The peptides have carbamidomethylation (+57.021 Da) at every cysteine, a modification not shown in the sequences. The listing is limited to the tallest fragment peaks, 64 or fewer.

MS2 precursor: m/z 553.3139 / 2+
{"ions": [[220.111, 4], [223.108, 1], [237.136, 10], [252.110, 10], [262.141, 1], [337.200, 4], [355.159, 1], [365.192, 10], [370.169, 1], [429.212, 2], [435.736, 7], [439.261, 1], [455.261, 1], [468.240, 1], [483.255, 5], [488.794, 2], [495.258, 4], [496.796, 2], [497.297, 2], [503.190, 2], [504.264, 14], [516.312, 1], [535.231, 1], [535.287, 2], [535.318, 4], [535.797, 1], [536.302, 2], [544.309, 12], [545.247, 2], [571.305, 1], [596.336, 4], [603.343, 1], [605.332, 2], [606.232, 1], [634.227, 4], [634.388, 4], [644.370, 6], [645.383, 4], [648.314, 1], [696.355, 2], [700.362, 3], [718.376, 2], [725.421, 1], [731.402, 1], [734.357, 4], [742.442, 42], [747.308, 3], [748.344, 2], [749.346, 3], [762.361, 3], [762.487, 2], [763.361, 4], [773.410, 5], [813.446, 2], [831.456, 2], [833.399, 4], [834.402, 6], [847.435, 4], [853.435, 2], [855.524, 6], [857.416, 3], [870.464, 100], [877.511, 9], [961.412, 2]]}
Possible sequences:
1. EVDKVFIQK, 0.90
PTMs: none; Formula: C51H84N12O15; Calculated mass: 1104.6179 Da; Observed mass: 1104.613 Da; Residues whose order the peaks leave open: Q8-K9
Annotated peaks:
precursor-H2O(2+) 544.309
y7 877.511
y4 535.318
y5 634.388
b6-H2O 700.362
y8(2+) 488.794
b6 718.376
b7 831.456
b7-H2O 813.446
y6 762.487
y7(2+) 439.261
b5 571.305
Apparently also in the isolation window: GGHIPNTGIIK (2+, m/z 553.82): b3 252.110, b4 365.192, b8 734.357, y7 742.442, b9 847.435, y8 855.524

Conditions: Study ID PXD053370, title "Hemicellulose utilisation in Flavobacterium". Sample species: Flavobacterium sp. F52. Sample details: material: whole cells; medium: minimal A medium with glucose. The proteins had been digested by trypsin. Measured on Orbitrap Fusion.